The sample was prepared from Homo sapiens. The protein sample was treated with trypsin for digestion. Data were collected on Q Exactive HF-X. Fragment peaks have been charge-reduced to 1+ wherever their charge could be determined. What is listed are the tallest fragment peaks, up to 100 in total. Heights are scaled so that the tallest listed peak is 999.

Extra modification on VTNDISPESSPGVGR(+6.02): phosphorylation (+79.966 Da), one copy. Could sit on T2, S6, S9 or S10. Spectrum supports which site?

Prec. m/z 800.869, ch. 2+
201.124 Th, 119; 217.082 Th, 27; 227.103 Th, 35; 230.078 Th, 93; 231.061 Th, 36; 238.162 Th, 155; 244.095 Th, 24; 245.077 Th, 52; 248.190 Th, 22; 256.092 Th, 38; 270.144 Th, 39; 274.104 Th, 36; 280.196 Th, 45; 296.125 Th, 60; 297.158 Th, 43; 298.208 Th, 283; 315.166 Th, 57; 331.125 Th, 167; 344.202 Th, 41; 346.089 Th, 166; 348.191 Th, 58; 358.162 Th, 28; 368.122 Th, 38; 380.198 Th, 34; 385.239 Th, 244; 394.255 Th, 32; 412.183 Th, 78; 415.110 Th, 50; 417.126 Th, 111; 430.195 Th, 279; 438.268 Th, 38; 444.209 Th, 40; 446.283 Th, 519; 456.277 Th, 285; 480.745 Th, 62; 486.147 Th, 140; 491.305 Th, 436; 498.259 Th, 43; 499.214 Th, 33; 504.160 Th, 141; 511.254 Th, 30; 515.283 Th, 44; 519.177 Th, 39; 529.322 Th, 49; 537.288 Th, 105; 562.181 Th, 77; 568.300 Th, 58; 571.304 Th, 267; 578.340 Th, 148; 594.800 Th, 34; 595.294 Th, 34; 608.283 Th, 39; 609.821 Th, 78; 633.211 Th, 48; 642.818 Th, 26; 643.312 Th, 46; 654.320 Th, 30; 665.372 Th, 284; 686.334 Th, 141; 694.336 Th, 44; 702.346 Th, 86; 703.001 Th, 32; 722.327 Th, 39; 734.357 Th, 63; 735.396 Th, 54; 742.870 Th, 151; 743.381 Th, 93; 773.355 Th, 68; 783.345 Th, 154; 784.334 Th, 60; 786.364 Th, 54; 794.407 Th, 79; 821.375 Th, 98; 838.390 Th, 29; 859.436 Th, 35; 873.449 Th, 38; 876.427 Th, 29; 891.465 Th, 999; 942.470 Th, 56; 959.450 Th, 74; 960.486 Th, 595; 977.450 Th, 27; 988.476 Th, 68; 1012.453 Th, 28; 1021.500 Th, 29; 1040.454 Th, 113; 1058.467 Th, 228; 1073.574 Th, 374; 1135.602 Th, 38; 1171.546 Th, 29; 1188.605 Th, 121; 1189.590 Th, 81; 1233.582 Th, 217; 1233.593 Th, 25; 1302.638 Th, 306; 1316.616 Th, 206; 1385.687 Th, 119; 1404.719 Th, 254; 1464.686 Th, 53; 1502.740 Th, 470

So it is S6: VTNDIS(+79.97)PESSPGVGR(+6.02). Modification at S6 explains y7 at 665.372, y8 at 794.407 and y9 at 891.465; modification at S9 does not. The assignment to S6 agrees with b2 at 201.124, b4 at 430.195 and y10 at 1058.467, while the assignment to T2 does not. ion(s): y6 at 578.340, y7 at 665.372 and y9 at 891.465 | fits: S6 | does not fit: S10.

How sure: confident
Fragment ions:
238.162: y2
394.255: y4
491.305: y5
578.340: y6
665.372: y7
794.407: y8
891.465: y9
1058.467: y10
1171.546: y11
201.124: b2
315.166: b3
430.195: b4
873.449: y9-H2O
960.486: y10-H3PO4
1040.454: y10-H2O
480.745: y10-H3PO4²⁺
1073.574: y11-H3PO4
537.288: y11-H3PO4²⁺
1188.605: y12-H3PO4
594.800: y12-H3PO4²⁺
1302.638: y13-H3PO4
702.346: y14-H3PO4²⁺
297.158: b3-H2O
412.183: b4-H2O
838.390: b8-H3PO4
1012.453: b10-H3PO4
217.082: int ES
227.103: int PE
230.078: int ND
331.125: int TND
444.209: int TNDI